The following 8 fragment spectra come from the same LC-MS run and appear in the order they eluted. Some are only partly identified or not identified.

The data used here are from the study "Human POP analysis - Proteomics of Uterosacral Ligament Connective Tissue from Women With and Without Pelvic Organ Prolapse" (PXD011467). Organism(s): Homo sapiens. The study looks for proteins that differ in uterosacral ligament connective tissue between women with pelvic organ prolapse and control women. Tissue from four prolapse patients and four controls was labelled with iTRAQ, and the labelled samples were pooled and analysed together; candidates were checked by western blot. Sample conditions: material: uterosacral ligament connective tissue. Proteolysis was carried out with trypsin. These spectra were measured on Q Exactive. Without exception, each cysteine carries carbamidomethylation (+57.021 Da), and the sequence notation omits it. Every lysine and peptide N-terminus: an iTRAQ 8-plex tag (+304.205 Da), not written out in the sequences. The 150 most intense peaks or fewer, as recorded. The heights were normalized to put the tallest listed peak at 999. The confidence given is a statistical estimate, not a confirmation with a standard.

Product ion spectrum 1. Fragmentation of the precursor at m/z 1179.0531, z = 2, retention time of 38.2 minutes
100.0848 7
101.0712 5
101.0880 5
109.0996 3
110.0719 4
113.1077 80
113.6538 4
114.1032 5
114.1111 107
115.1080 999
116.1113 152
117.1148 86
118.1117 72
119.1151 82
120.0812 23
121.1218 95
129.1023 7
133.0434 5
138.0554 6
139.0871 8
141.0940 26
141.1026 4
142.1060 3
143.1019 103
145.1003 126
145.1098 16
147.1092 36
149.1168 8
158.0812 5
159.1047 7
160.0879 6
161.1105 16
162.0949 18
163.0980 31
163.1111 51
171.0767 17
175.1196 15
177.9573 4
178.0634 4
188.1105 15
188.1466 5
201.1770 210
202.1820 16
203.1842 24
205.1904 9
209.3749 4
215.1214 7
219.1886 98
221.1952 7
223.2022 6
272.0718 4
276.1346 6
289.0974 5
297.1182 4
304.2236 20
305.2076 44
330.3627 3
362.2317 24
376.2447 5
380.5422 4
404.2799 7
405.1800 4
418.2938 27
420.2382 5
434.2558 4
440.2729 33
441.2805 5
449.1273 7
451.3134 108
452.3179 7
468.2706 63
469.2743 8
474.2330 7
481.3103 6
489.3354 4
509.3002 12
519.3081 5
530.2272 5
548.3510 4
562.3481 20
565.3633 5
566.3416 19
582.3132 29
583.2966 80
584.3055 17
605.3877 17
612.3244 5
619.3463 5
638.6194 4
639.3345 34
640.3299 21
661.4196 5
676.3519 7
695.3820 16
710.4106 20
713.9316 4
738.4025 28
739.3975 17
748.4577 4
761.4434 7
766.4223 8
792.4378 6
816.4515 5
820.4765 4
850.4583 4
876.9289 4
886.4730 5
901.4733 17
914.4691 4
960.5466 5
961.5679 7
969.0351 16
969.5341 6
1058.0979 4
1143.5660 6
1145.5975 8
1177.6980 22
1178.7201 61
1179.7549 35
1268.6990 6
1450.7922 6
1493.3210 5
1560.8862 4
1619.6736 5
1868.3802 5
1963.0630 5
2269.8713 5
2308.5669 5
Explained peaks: 101.0712 -> imm. Q, 113.1077 -> reporter, 114.1032 -> reporter, 114.1111 -> reporter, 115.1080 -> reporter, 116.1113 -> reporter, 117.1148 -> reporter, 118.1117 -> reporter, 119.1151 -> reporter, 121.1218 -> reporter, 133.0434 -> imm. C(cam), 305.2076 -> intact tag, 440.2729 -> a1, 441.2805 -> a1 iso1, 451.3134 -> y1, 452.3179 -> y1 iso1, 468.2706 -> b1, 469.2743 -> b1 iso1, 566.3416 -> y2, 582.3132 -> b2, 639.3345 -> b3, 695.3820 -> y3, 710.4106 -> a4, 738.4025 -> b4, 766.4223 -> y4, 1143.5660 -> b7, 1619.6736 -> y10
Candidate: YNGVFQ[+0.9840]ECCQAEDK (confidence 75%) or YNGVFQECCQ[+0.9840]AEDK (confidence 10%) or another sequence or form (confidence 15%)
From protein: Albumin (ALB, P02769)

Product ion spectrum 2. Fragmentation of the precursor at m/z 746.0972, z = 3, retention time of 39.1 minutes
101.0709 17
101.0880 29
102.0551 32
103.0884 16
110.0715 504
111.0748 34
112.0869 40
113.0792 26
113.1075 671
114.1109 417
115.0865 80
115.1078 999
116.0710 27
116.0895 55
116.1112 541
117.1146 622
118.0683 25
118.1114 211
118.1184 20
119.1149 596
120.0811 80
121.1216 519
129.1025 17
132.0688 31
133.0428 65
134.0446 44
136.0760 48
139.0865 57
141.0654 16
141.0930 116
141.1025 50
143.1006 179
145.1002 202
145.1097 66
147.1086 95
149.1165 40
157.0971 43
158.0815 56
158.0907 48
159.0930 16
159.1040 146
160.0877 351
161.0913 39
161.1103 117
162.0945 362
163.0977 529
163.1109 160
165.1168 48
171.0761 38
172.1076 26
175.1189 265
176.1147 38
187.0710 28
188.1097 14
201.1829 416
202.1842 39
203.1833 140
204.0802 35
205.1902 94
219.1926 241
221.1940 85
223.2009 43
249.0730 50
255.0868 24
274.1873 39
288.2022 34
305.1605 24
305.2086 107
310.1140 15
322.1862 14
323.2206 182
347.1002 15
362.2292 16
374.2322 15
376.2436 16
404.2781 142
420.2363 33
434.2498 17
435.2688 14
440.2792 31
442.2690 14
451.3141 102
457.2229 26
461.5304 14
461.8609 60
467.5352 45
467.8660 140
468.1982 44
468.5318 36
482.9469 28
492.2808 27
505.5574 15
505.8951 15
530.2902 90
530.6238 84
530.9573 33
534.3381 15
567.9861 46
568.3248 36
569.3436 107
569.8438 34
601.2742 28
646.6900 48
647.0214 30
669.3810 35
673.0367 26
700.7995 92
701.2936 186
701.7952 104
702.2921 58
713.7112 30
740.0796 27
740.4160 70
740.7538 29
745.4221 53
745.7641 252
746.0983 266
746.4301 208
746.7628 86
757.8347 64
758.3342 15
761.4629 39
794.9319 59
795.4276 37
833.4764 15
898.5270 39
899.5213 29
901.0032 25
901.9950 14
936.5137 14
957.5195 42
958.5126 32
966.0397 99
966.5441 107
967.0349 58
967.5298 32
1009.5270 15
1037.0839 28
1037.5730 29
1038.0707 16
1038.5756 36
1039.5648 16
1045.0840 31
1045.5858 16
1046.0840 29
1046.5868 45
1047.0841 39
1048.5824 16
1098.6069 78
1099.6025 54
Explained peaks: 102.0551 -> imm. E, 110.0715 -> imm. H, 111.0748 -> imm. H iso1, 112.0869 -> imm. R-NH3, 113.1075 -> reporter, 114.1109 -> reporter, 115.1078 -> reporter, 116.1112 -> reporter, 117.1146 -> reporter, 118.1114 -> reporter, 118.1184 -> reporter, 119.1149 -> reporter, 121.1216 -> reporter, 158.0907 -> y1-NH3, 175.1189 -> y1, 305.1605 -> y2-NH3, 322.1862 -> y2, 435.2688 -> y3, 534.3381 -> y4, 569.3436 -> b4(2+), 569.8438 -> b4(2+) iso1, 669.3810 -> b6(2+), 740.0796 -> precursor-NH3(3+), 740.4160 -> precursor-NH3(3+) iso1, 740.7538 -> precursor-NH3(3+) iso2, 745.7641 -> precursor(3+), 746.0983 -> precursor(3+) iso1, 746.4301 -> precursor(3+) iso2, 746.7628 -> precursor(3+) iso3, 761.4629 -> y6, 794.9319 -> b8(2+), 795.4276 -> b8(2+) iso1, 898.5270 -> y7, 901.0032 -> b10(2+), 1098.6069 -> y9, 1099.6025 -> y9 iso1
Candidate: KREDAEHNLVLFR selected as M+1 (confidence 90%)
From protein: Peripherin (PRPH, P41219)
Order not shown by the fragments: K1-D4, A5-E6

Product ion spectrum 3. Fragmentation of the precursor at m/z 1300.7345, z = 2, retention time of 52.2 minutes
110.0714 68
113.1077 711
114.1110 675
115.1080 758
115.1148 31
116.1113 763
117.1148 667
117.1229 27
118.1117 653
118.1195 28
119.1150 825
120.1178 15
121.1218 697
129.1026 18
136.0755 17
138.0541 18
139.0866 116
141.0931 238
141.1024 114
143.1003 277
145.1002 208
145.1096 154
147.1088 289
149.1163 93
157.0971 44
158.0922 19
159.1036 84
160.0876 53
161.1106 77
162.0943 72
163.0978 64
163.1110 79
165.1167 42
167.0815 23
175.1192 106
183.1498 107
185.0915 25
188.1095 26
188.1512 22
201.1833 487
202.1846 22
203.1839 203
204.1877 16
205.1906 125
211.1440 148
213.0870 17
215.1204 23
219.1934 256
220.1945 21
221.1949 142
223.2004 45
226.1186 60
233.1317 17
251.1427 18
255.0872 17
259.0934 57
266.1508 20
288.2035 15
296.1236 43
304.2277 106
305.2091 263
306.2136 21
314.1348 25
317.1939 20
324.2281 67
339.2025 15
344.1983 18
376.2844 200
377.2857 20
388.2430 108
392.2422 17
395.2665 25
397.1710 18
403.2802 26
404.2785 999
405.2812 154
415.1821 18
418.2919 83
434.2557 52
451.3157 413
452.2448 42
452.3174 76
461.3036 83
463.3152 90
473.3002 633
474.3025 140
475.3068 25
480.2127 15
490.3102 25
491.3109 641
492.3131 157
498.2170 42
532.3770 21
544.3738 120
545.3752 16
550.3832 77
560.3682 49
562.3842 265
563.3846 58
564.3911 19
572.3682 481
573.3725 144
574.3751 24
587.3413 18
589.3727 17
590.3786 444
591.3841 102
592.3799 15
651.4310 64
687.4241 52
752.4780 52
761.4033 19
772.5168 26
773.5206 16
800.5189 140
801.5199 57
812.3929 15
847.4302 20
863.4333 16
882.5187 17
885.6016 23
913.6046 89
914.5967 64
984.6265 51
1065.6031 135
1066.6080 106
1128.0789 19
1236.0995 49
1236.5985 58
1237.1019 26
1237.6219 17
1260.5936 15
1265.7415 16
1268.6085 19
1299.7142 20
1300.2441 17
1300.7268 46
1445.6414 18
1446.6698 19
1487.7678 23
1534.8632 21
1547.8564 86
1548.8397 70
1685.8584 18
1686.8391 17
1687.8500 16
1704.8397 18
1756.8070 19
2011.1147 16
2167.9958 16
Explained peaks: 113.1077 -> reporter, 114.1110 -> reporter, 115.1080 -> reporter, 115.1148 -> reporter, 116.1113 -> reporter, 117.1148 -> reporter, 117.1229 -> reporter, 118.1117 -> reporter, 118.1195 -> reporter, 119.1150 -> reporter, 120.1178 -> reporter, 121.1218 -> reporter, 136.0755 -> imm. Y, 157.0971 -> internal PS-CO, 167.0815 -> internal PS-H2O, 183.1498 -> internal PL-CO, 185.0915 -> internal PS, 211.1440 -> internal PL, 296.1236 -> internal PSE-H2O, 305.2091 -> intact tag, 306.2136 -> intact tag iso1, 314.1348 -> internal PSE, 324.2281 -> internal PLI, 376.2844 -> a1, 377.2857 -> a1 iso1, 395.2665 -> internal PLIA, 404.2785 -> b1, 405.2812 -> b1 iso1, 415.1821 -> internal PSET, 451.3157 -> y1, 452.3174 -> y1 iso1, 463.3152 -> a2, 473.3002 -> b2-H2O, 474.3025 -> b2-H2O iso1, 475.3068 -> b2-H2O iso2, 491.3109 -> b2, 492.3131 -> b2 iso1, 532.3770 -> y2-H2O, 550.3832 -> y2, 562.3842 -> a3, 563.3846 -> a3 iso1, 564.3911 -> a3 iso2, 572.3682 -> b3-H2O, 573.3725 -> b3-H2O iso1, 574.3751 -> b3-H2O iso2, 590.3786 -> b3, 591.3841 -> b3 iso1, 651.4310 -> y3, 687.4241 -> b4, 752.4780 -> y4, 772.5168 -> a5, 773.5206 -> a5 iso1, 800.5189 -> b5, 801.5199 -> b5 iso1, 885.6016 -> a6, 913.6046 -> b6, 984.6265 -> b7, 1065.6031 -> y7, 1066.6080 -> y7 iso1, 1265.7415 -> b10-H2O, 1685.8584 -> y13
Candidate: VSVPLIAQGNSYPSETTVK selected as M+2 (confidence 95%)
From protein: Laminin subunit gamma-1 (LAMC1, P11047)
Order not shown by the fragments: Q8-Y12, P13-E15

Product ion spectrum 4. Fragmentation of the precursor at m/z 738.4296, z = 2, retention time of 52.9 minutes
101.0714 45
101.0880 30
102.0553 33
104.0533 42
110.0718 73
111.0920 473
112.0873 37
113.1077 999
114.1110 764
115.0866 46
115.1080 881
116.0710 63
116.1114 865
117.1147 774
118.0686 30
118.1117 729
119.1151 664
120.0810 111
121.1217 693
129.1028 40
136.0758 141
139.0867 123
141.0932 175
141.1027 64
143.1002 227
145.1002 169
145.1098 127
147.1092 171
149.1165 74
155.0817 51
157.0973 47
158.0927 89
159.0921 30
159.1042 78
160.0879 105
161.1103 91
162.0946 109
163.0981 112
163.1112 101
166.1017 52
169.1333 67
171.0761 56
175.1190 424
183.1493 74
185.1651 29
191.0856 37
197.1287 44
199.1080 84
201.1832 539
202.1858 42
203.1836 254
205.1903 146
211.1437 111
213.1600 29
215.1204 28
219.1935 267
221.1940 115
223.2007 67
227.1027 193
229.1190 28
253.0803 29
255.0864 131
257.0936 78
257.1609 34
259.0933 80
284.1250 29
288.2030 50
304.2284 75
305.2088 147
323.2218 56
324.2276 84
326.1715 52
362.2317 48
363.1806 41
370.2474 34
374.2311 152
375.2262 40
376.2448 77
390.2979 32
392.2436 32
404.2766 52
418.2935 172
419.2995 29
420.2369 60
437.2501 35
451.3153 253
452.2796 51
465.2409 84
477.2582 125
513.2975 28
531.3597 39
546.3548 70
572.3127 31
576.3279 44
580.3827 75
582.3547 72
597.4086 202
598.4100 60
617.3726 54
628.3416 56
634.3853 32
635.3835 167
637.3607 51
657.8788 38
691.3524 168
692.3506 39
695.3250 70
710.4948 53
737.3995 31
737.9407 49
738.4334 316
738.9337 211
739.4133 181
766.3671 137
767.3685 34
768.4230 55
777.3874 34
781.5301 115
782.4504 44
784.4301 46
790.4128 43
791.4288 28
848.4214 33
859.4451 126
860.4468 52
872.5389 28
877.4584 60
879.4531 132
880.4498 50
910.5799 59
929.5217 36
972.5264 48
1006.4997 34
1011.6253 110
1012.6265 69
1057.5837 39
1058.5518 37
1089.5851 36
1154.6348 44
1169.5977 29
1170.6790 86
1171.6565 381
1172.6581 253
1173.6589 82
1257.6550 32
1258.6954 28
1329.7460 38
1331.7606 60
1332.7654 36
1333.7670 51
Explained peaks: 102.0553 -> imm. E, 112.0873 -> imm. R-NH3, 113.1077 -> reporter, 114.1110 -> reporter, 115.1080 -> reporter, 116.1114 -> reporter, 117.1147 -> reporter, 118.1117 -> reporter, 119.1151 -> reporter, 121.1217 -> reporter, 158.0927 -> y1-NH3, 175.1190 -> y1, 257.1609 -> y2-NH3, 370.2474 -> y3-NH3, 437.2501 -> a1, 465.2409 -> b1, 580.3827 -> y5-NH3, 597.4086 -> y5, 598.4100 -> y5 iso1, 695.3250 -> b3, 710.4948 -> y6, 738.4334 -> precursor(2+), 738.9337 -> precursor(2+) iso1, 766.3671 -> b4, 767.3685 -> b4 iso1, 781.5301 -> y7, 879.4531 -> b5, 880.4498 -> b5 iso1, 910.5799 -> y8, 1011.6253 -> y9, 1012.6265 -> y9 iso1, 1089.5851 -> b7
Candidate: CTEALPLLVR (confidence 99%)
Precursor error: -2.6 ppm
From protein: Importin-5 (IPO5, O00410)
Specificity: one end was not made by the enzyme
Order not shown by the fragments: P6-L7, L8-V9

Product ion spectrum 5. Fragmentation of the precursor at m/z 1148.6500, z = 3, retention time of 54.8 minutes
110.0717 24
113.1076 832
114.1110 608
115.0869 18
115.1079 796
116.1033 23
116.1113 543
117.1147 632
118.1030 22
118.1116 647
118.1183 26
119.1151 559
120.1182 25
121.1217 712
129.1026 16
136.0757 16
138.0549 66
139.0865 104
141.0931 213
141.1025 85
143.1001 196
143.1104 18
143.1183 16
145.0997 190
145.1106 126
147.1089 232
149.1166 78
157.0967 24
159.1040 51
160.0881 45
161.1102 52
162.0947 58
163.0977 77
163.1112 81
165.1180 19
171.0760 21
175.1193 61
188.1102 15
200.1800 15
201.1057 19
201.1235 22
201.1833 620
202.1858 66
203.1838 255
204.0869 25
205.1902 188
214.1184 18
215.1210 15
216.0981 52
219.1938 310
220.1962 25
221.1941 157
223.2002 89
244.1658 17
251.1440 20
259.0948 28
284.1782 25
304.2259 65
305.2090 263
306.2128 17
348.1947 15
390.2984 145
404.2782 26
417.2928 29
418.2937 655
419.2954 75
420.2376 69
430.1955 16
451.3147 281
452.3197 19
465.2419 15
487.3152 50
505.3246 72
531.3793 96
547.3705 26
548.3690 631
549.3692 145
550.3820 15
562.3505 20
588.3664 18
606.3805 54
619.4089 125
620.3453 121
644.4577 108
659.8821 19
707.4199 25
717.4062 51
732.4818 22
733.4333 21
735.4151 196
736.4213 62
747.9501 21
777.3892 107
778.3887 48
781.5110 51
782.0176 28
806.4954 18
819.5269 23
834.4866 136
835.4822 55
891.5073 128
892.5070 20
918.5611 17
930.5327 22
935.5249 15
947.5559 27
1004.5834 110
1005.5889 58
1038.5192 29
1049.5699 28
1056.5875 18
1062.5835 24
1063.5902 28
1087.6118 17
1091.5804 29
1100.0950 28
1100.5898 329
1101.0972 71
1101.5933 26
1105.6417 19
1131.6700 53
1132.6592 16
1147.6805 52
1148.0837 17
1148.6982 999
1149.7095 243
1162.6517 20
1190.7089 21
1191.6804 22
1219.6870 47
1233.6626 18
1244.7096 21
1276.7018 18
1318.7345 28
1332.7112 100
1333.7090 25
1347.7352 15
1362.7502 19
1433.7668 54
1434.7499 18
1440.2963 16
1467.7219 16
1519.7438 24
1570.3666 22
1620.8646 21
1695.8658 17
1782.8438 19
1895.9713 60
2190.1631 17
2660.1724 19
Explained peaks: 113.1076 -> reporter, 114.1110 -> reporter, 115.1079 -> reporter, 116.1033 -> reporter, 116.1113 -> reporter, 117.1147 -> reporter, 118.1030 -> reporter, 118.1116 -> reporter, 118.1183 -> reporter, 119.1151 -> reporter, 120.1182 -> reporter, 121.1217 -> reporter, 305.2090 -> intact tag, 306.2128 -> intact tag iso1, 390.2984 -> a1, 418.2937 -> b1, 419.2954 -> b1 iso1, 451.3147 -> y1, 452.3197 -> y1 iso1, 487.3152 -> b2-H2O, 505.3246 -> b2, 548.3690 -> y2, 549.3692 -> y2 iso1, 588.3664 -> b3-H2O, 606.3805 -> b3, 619.4089 -> y3, 707.4199 -> a4, 717.4062 -> b4-H2O, 732.4818 -> y4, 735.4151 -> b4, 736.4213 -> b4 iso1, 747.9501 -> y8(2+), 819.5269 -> y5, 834.4866 -> b5, 891.5073 -> b6, 892.5070 -> b6 iso1, 930.5327 -> y6-NH3, 1004.5834 -> b7, 1005.5889 -> b7 iso1, 1062.5835 -> y7, 1063.5902 -> y7 iso1, 1087.6118 -> b8-H2O, 1105.6417 -> b8, 1191.6804 -> a9, 1219.6870 -> b9, 1276.7018 -> y18(2+), 1318.7345 -> b10, 1347.7352 -> b20-NH3(2+), 1433.7668 -> b11
Candidate: ISTEVGITNVDLSTVDKDQSIAPK selected as M+1 (confidence 95%)
From protein: Dolichyl-diphosphooligosaccharide--protein glycosyltransferase subunit 2 (RPN2, P04844)
Order not shown by the fragments: L12-D16, D18-Q19

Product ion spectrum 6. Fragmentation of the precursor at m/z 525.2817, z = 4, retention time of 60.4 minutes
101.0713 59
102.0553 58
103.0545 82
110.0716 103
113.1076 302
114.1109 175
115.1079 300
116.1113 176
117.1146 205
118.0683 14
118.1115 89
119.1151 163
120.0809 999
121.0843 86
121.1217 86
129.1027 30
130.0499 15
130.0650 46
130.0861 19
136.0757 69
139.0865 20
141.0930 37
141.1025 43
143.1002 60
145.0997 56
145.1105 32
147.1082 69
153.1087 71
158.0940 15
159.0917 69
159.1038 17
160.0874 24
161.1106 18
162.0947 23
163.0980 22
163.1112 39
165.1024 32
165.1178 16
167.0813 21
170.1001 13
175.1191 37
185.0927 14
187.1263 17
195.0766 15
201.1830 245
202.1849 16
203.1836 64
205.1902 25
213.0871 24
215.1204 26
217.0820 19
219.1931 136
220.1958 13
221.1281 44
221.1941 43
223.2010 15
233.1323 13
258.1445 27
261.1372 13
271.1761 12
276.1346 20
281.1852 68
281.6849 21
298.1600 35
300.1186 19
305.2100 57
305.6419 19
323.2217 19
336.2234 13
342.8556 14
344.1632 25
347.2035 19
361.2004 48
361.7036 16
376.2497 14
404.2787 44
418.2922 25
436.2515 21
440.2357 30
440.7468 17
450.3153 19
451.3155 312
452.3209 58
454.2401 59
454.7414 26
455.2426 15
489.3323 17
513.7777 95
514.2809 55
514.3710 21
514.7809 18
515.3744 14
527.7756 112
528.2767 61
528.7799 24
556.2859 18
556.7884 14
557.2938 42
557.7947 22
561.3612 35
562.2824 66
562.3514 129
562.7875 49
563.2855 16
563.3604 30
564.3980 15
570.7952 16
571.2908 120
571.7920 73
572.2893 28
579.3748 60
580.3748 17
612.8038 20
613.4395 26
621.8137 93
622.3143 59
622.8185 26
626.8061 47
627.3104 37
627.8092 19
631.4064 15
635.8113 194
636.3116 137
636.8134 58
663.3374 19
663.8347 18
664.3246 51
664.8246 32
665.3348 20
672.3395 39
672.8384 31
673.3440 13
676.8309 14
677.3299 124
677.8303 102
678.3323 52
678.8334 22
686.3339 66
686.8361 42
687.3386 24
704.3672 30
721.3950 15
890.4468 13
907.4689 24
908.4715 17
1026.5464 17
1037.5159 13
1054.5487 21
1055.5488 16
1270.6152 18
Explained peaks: 101.0713 -> imm. Q, 102.0553 -> imm. E, 113.1076 -> reporter, 114.1109 -> reporter, 115.1079 -> reporter, 116.1113 -> reporter, 117.1146 -> reporter, 118.1115 -> reporter, 119.1151 -> reporter, 121.1217 -> reporter, 159.0917 -> imm. W, 305.2100 -> intact tag, 361.2004 -> b3(2+), 361.7036 -> b3(2+) iso1, 436.2515 -> b1, 451.3155 -> y1, 452.3209 -> y1 iso1, 454.2401 -> b4(2+), 454.7414 -> b4(2+) iso1, 455.2426 -> b4(2+) iso2, 513.7777 -> y6-NH3(2+), 514.2809 -> y6-NH3(2+) iso1, 514.7809 -> y6-NH3(2+) iso2, 527.7756 -> b5(2+), 528.2767 -> b5(2+) iso1, 528.7799 -> b5(2+) iso2, 561.3612 -> y2-H2O, 562.2824 -> b6-H2O(2+), 562.3514 -> y2-NH3, 562.7875 -> b6-H2O(2+) iso1, 563.2855 -> b6-H2O(2+) iso2, 571.2908 -> b6(2+), 571.7920 -> b6(2+) iso1, 572.2893 -> b6(2+) iso2, 579.3748 -> y2, 580.3748 -> y2 iso1, 626.8061 -> b7-H2O(2+), 627.3104 -> b7-H2O(2+) iso1, 627.8092 -> b7-H2O(2+) iso2, 635.8113 -> b7(2+), 636.3116 -> b7(2+) iso1, 636.8134 -> b7(2+) iso2, 677.3299 -> b8-H2O(2+), 677.8303 -> b8-H2O(2+) iso1, 678.3323 -> b8-H2O(2+) iso2, 678.8334 -> b8-H2O(2+) iso3, 686.3339 -> b8(2+), 686.8361 -> b8(2+) iso1, 687.3386 -> b8(2+) iso2, 704.3672 -> b3-NH3, 721.3950 -> b3, 890.4468 -> b4-NH3, 907.4689 -> b4, 908.4715 -> b4 iso1, 1026.5464 -> y6-NH3, 1037.5159 -> b5-NH3, 1054.5487 -> b5, 1055.5488 -> b5 iso1, 1270.6152 -> b7
Candidate: MREWFSETFQK selected as M+1 (confidence 99%)
From protein: Apolipoprotein C-I (APOC1, P02654)
Order not shown by the fragments: R2-E3

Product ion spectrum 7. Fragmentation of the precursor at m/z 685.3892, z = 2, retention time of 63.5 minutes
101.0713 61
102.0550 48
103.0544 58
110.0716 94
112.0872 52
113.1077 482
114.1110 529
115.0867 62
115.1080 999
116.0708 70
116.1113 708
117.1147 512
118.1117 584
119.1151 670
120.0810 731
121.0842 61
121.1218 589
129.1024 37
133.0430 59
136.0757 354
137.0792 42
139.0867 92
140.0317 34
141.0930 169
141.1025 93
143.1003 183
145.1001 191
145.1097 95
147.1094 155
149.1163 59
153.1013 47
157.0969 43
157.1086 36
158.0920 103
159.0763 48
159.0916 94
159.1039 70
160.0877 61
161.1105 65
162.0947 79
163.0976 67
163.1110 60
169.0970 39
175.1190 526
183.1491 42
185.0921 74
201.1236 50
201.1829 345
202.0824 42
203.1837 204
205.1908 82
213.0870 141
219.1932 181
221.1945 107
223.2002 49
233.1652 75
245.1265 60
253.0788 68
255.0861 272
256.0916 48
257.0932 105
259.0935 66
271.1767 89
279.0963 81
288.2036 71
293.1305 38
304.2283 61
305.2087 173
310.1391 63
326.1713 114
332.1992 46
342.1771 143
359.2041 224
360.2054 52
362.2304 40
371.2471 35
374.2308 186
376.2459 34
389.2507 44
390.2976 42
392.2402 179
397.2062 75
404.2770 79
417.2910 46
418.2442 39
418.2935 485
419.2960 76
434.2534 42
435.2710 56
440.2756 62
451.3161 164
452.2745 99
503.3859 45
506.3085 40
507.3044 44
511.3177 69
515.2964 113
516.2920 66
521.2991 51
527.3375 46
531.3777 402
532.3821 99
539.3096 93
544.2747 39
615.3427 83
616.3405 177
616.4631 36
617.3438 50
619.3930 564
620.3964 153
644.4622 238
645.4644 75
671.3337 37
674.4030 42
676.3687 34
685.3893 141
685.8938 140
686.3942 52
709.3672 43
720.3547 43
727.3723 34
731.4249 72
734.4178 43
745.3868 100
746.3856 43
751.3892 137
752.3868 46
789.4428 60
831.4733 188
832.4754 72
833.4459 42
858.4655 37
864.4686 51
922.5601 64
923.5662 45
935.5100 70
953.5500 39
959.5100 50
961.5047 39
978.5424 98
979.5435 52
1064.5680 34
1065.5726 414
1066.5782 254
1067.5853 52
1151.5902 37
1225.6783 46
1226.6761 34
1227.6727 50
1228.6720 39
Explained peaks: 112.0872 -> imm. R-NH3, 113.1077 -> reporter, 114.1110 -> reporter, 115.1080 -> reporter, 116.1113 -> reporter, 117.1147 -> reporter, 118.1117 -> reporter, 119.1151 -> reporter, 121.1218 -> reporter, 157.1086 -> y1-H2O, 158.0920 -> y1-NH3, 175.1190 -> y1, 271.1767 -> y2-NH3, 288.2036 -> y2, 326.1713 -> internal PN[+0.9840]L, 332.1992 -> internal LAF, 359.2041 -> y6-NH3(2+), 392.2402 -> b1, 397.2062 -> internal PN[+0.9840]LA, 418.2442 -> y3-NH3, 435.2710 -> y3, 506.3085 -> y4, 511.3177 -> a2, 521.2991 -> b2-H2O, 539.3096 -> b2, 544.2747 -> internal PN[+0.9840]LAF, 619.3930 -> y5, 620.3964 -> y5 iso1, 685.3893 -> precursor(2+), 685.8938 -> precursor(2+) iso1, 686.3942 -> precursor(2+) iso2, 734.4178 -> y6, 751.3892 -> b4, 752.3868 -> b4 iso1, 831.4733 -> y7, 832.4754 -> y7 iso1, 864.4686 -> b5, 935.5100 -> b6, 961.5047 -> y8-NH3, 978.5424 -> y8, 979.5435 -> y8 iso1, 1064.5680 -> b7-H2O, 1065.5726 -> b7-NH3, 1066.5782 -> b7-NH3 iso1, 1067.5853 -> b7-NH3 iso2
Candidate: SFPN[+0.9840]LAFIR (confidence 99%)
Precursor error: -5.1 ppm
From protein: Prolargin (PRELP, P51888)
Order not shown by the fragments: none

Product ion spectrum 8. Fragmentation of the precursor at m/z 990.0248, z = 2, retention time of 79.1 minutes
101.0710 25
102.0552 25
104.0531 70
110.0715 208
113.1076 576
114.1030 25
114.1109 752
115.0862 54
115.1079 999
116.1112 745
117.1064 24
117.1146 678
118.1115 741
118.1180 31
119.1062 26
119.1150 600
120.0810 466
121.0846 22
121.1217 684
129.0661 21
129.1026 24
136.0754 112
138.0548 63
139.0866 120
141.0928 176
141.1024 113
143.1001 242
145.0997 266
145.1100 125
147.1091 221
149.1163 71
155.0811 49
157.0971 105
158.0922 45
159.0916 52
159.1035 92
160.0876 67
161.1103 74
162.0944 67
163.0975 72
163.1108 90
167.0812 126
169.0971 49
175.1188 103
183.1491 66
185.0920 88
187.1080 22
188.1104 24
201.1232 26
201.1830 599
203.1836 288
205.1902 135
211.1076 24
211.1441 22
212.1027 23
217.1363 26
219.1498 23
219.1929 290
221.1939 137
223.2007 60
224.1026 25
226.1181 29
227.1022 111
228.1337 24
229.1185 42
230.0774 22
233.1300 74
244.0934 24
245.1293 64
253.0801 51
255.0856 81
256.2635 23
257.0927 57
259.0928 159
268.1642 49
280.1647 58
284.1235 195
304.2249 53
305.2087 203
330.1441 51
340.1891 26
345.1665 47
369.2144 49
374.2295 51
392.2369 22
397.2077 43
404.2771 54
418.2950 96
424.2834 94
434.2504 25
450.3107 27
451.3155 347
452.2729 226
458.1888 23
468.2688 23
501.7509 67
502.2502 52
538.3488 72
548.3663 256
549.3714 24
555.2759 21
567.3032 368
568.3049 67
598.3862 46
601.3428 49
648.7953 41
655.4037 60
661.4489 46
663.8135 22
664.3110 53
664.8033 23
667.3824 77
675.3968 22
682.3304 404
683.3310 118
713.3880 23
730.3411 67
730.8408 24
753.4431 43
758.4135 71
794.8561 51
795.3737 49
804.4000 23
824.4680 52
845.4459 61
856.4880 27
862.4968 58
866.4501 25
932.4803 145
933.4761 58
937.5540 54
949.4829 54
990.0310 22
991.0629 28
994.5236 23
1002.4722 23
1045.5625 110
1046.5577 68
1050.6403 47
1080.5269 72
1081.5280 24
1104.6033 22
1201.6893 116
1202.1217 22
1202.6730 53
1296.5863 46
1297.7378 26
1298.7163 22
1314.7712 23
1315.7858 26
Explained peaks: 104.0531 -> imm. M, 113.1076 -> reporter, 114.1030 -> reporter, 114.1109 -> reporter, 115.1079 -> reporter, 116.1112 -> reporter, 117.1064 -> reporter, 117.1146 -> reporter, 118.1115 -> reporter, 118.1180 -> reporter, 119.1062 -> reporter, 119.1150 -> reporter, 121.1217 -> reporter, 305.2087 -> intact tag, 424.2834 -> a1, 451.3155 -> y1, 452.2729 -> b1, 567.3032 -> b2, 568.3049 -> b2 iso1, 598.3862 -> y2, 655.4037 -> y3, 682.3304 -> b3, 683.3310 -> b3 iso1, 949.4829 -> b6, 990.0310 -> precursor(2+), 1080.5269 -> b7, 1081.5280 -> b7 iso1, 1297.7378 -> y9
Candidate: FDDPGLMLMGFK (confidence 99%)
Precursor error: -8.4 ppm
From protein: X-ray repair cross-complementing protein 6 (XRCC6, P12956)
Order not shown by the fragments: P4-L6, L8-M9